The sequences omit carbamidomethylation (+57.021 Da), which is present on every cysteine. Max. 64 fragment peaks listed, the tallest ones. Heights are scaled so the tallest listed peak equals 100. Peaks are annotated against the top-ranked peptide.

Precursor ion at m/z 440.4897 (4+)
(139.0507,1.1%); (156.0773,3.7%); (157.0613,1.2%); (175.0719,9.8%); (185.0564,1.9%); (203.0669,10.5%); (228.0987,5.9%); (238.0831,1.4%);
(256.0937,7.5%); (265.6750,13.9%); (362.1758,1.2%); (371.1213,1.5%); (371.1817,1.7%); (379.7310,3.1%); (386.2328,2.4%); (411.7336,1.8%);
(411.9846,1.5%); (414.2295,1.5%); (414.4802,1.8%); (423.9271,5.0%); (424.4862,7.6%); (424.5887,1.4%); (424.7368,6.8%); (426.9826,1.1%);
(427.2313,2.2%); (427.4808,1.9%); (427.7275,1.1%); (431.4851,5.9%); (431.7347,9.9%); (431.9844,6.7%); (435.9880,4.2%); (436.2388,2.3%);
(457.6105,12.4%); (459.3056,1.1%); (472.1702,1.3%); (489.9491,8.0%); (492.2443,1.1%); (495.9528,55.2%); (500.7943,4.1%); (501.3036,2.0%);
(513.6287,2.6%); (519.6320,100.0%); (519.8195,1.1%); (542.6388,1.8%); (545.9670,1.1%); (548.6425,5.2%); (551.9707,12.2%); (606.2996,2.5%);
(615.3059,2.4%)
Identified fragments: 175.07: a2; 185.06: b2-H2O; 203.07: b2; 256.09: b3-H2O; 265.68: y5²⁺; 371.12: b4-H2O; 371.18: b7-H2O²⁺; 379.73: y7²⁺; 386.23: y10³⁺; 411.73: y15⁴⁺; 411.98: y15⁴⁺+i; 423.93: y11³⁺; 427.73: b8-H2O²⁺; 435.99: precursor-H2O⁴⁺; 436.24: precursor-NH3⁴⁺; 457.61: y12³⁺; 459.31: y4; 472.17: b5-H2O; 492.24: b9-H2O²⁺; 495.95: y13³⁺; 500.79: y9²⁺; 519.63: y14³⁺; 548.64: y15³⁺; 606.30: b11-H2O²⁺; 615.31: b11²⁺
Call: DSADTLRLELDAGRVK
Probability correct: 99%
Molecular formula: C73H127N23O27
Theoretical neutral mass: 1757.9272 Da
Error: +1.4 ppm
Backbone bonds with an ion: 10 of 15
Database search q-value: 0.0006
Source protein: Neurexin-1 (Nrxn1, Q9CS84)
Location: 769-784
Organism: Mus musculus
Precursor neutral mass: 1757.930 Da

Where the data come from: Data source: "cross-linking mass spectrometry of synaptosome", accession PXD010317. The specimen is from Mus musculus. Proteins were proteolysed with trypsin. Acquisition details: instrument LTQ Orbitrap Elite, fragmentation CID.